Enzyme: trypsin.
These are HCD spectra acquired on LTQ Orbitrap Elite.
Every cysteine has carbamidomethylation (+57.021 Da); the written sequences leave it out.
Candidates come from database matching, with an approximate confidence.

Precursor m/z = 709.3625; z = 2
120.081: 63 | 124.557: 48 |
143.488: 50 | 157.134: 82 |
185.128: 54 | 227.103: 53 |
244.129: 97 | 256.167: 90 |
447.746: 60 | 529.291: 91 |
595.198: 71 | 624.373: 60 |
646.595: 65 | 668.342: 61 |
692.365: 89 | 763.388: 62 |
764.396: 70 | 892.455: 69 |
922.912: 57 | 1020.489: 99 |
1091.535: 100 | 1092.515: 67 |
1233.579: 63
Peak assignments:
y4 529.29
y5 +Y 692.37
y6 +A 763.39
y8 +EQ 1020.49
y9 +A 1091.54
y11 +AA 1233.58
b2 +AI 185.13
b3 +A 256.17
a2 157.13
ID: AIAAAEQAYPAWR
Reliability: 99%
Monoisotopic mass: 1416.7150 Da
Error: -3.2 ppm
Share of listed intensity explained: 45%
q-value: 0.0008
Precursor neutral mass: 1416.710 Da
Order not shown by the fragments: A1-I2, E6-Q7, P10-R13